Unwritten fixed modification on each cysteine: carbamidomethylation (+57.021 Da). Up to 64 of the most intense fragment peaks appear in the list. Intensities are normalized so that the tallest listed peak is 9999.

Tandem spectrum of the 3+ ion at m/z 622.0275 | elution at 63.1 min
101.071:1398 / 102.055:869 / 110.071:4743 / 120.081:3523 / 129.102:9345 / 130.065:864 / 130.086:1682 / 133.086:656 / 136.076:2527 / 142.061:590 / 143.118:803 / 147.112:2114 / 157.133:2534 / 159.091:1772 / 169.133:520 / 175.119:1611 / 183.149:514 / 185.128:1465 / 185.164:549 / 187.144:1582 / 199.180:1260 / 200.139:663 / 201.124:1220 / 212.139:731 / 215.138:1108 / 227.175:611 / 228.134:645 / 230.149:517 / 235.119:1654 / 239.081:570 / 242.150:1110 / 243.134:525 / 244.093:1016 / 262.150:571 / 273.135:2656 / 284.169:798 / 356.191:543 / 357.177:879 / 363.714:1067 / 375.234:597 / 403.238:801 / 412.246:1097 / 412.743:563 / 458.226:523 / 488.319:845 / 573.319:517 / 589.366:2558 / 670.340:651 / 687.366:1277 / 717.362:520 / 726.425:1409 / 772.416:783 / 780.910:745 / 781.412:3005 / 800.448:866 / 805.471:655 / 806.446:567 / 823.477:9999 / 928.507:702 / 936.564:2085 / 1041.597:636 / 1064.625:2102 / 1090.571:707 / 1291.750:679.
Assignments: y1 +R 175.119 | y2 +S 262.150 | y3 +L 375.234 | y4 +L 488.319 | y5 +T 589.366 | y6 +H 726.425 | y6 2+ 363.714 | y7 +P 823.477 | y7 2+ 412.246 | y8 +L 936.564 | y9 +Q 1064.625 | y11 +NI 1291.750 | b2 +KT 230.149 | b5 +TIE 573.319 | b6 +N 687.366 | b7 +I 800.448 | b8 +Q 928.507 | b9 +L 1041.597 | y7-H2O 805.471 | y7-NH3 806.446 | y7-H2O 2+ 403.238 | b2-H2O 212.139 | b6-NH3 670.340 | internal TI-CO 187.144 | internal LL-CO 199.180 | internal NI-CO 200.139 | internal LS 201.124 | internal TI 215.138 | internal LL 227.175 | internal NI 228.134 | internal PH 235.119 | internal IQ 242.150 | internal IE 243.134 | internal EN 244.093 | internal NIQ 356.191 | internal IEN 357.177 | internal TIEN 458.226 | immonium Q 101.071 | immonium E 102.055 | immonium H 110.071
Assignment: KTTIENIQLPHTLLSR 99%
PTMs: none; Formula: C82H142N24O25; Calculated mass: 1863.0578 Da; Cleavages seen: 12 of 15; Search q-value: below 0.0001; From protein: DNA replication licensing factor MCM4 (MCM4, P33991); Location: 628-643; Taxon: Homo sapiens; Stretches of unproven order: K1-T2, T3-E5

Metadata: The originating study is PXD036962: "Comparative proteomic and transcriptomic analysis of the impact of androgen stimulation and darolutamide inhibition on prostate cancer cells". Organism of origin: Homo sapiens. Protein digestion was performed with trypsin. Spectra were acquired by HCD fragmentation; the instrument was Q Exactive Plus.